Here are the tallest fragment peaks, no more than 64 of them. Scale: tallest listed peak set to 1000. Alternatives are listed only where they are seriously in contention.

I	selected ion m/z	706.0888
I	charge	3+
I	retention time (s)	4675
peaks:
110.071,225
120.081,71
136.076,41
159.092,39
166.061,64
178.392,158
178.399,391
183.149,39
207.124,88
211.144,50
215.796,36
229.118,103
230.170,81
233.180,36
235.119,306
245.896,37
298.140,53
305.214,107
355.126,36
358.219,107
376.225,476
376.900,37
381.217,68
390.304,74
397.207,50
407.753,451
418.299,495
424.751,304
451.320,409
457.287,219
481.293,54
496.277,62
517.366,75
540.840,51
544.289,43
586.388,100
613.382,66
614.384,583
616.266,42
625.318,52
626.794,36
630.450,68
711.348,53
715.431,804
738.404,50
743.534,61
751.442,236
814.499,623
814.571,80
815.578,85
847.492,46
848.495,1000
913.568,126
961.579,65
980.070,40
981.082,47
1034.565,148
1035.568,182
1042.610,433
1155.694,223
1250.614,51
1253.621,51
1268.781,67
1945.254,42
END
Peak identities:
848.495 y4
715.431 b4
814.499 b5
614.384 y2
418.299 b1
376.225 y3(2+)
1042.610 b7
451.320 y1
235.119 int. PH
424.751 y4(2+)
751.442 y3
110.071 imm. H
1155.694 b8
913.568 b6
305.214 tag ion
229.118 int. EV
586.388 b3
207.124 int. PH-CO
390.304 a1
1268.781 b9
961.579 y5
496.277 int. PAEVV
481.293 y5(2+)
298.140 int. PAE
625.318 int. PAEVVE
397.207 int. PAEV
211.144 int. LP
136.076 imm. Y
183.149 int. LP-CO
What it could be:
#1 [TMTpro]-LPAEVVELLPHYK[TMTpro] (highly likely, 90%)
Modified residues: a TMTpro tag on the N-terminus and a TMTpro tag on K13; Elemental formula: C88[13C]14H164N18[15N]4O25; Calculated mass: 2115.2589 Da; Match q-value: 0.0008; Protein match: Transcription elongation factor SPT4 (SPT4, P32914); Protein positions: 82-94

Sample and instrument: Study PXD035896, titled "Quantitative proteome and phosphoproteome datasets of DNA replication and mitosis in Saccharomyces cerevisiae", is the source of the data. The biological material was derived from Saccharomyces cerevisiae. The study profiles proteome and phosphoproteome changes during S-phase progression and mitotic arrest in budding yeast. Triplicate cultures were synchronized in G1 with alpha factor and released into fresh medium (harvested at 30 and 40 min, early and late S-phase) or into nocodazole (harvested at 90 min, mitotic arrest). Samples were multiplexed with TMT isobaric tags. Conditions of this sample: strain: W303; material: cells; genotype: wild type; medium: YEPD (yeast extract, peptone, glucose); method: TMT isobaric labelling. Proteins were proteolysed with trypsin. Dissociation method: HCD.